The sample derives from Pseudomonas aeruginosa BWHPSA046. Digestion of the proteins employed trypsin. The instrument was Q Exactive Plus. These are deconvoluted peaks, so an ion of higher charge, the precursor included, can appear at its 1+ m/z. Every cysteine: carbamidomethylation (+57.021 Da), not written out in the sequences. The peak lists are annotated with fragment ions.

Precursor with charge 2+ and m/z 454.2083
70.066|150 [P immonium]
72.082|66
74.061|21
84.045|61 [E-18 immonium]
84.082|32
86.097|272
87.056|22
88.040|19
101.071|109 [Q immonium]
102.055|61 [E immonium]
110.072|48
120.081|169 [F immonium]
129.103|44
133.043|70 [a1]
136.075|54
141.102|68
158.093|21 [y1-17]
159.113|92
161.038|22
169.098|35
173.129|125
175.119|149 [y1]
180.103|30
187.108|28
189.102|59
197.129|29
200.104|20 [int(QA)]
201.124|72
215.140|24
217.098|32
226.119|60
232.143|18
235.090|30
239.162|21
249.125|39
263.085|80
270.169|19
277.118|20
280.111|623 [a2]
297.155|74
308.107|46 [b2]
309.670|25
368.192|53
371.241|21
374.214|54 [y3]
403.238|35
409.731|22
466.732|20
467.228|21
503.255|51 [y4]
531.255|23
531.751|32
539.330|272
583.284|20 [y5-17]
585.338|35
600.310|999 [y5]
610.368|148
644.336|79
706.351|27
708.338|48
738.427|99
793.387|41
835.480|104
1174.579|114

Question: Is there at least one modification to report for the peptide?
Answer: No reportable modification.

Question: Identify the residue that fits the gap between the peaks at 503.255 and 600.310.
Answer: The residue mass of proline (P) is 97.053, which matches the gap of 97.055.

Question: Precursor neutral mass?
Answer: Multiplying (m/z − 1.00728) by 2 gives a neutral mass of 906.402 Da.

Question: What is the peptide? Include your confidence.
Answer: CFPEQAR 0.95

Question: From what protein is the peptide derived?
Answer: Probable malate:quinone oxidoreductase 2 (mqo2, Q9HVF1), residues 449 to 455.

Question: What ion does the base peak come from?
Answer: m/z 600.310: y5, the last 5 residues (PEQAR), charge 1+.

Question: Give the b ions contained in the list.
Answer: b2.

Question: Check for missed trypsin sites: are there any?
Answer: None were missed.